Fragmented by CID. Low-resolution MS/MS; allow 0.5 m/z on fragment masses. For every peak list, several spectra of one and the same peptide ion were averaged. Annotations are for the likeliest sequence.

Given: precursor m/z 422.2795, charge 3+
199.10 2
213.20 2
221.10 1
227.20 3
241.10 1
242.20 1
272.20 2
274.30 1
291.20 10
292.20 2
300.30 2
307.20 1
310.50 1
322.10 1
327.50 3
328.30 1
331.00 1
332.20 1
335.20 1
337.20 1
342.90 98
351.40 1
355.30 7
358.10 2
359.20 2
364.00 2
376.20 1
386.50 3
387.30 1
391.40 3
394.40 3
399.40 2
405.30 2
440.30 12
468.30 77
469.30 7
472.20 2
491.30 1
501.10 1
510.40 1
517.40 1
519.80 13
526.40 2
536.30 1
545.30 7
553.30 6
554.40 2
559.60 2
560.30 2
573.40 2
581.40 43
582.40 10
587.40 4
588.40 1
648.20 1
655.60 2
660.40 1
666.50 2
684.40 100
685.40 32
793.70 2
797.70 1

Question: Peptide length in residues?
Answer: The peptide is 12 residues long.

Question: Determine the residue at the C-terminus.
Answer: Lysine, symbol K.

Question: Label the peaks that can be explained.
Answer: 587.40 is y(5), 684.40 is y(6), 342.90 is y(6)++, 399.40 is y(7)++, 519.80 is y(10)++, 227.20 is b(2), 355.30 is b(4), 468.30 is b(5), 581.40 is b(6), 291.20 is b(6)++, 440.30 is a(5), 469.30 is b(5) iso1, 582.40 is b(6) iso1, 588.40 is y(5) iso1, 685.40 is y(6) iso1

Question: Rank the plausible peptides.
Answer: LIAGILPDLLVK (0.99)

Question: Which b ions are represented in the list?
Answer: b2, b4, b5 and b6.

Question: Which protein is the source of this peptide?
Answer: Bifunctional protein HldE (hldE, P76658), residues 420 to 431.

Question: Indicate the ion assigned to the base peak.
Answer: The peak at m/z 684.40 comes from y(6), that is, the last 6 residues (PDLLVK), charge 1+.

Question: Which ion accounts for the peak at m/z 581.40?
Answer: m/z 581.40 corresponds to b(6), i.e. the first 6 residues (LIAGIL), charge 1+.